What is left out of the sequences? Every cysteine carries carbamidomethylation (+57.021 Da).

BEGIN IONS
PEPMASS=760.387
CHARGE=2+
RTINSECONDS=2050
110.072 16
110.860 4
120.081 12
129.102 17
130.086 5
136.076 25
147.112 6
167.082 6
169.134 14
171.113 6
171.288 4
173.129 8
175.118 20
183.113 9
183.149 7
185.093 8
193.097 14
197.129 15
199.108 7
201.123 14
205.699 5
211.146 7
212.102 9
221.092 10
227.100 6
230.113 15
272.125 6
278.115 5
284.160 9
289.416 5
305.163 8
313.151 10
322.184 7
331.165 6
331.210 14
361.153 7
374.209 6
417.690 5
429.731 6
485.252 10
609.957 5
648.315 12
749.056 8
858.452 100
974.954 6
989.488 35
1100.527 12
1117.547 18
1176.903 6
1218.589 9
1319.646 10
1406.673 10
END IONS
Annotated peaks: 120.081 imm(F); 136.076 imm(Y); 173.129 a(2)+; 175.118 y(1)+; 183.113 b(2)-H2O+; 183.149 int PL-CO; 201.123 b(2)+; 211.146 int PL; 212.102 int TQ-H2O; 230.113 int TQ; 284.160 b(3)-H2O+; 305.163 y(2)-NH3+; 322.184 y(2)+; 361.153 int TQM; 374.209 int PLY; 429.731 y(6)++; 485.252 y(3)+; 648.315 y(4)+; 858.452 y(6)+; 989.488 y(7)+; 1100.527 y(8)-NH3+; 1117.547 y(8)+; 1218.589 y(9)+; 1319.646 y(10)+; 1406.673 y(11)+
Putative peptide: ISTTQMPLYYFR (very strong)
Monoisotopic mass: 1518.7541 Da; Matched intensity: 64%; Bond coverage: 10 of 11; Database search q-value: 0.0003; Protein match: Kelch domain-containing protein, putative (PF3D7_1468100, Q8IKF6); Stretches of unproven order: P7-L8

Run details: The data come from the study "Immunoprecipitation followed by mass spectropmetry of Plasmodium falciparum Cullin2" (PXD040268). The sample material stems from Plasmodium falciparum 3D7. Sample details: material: asexual blood-stage parasites (saponin-isolated); genotype: PfCullin-2-cDDHA knock-in (HA-tagged); treatment: bait PfCullin-2-HA; extract: anti-HA immunoprecipitate. The peptides result from digestion with trypsin. Data were collected with HCD fragmentation on Q Exactive HF.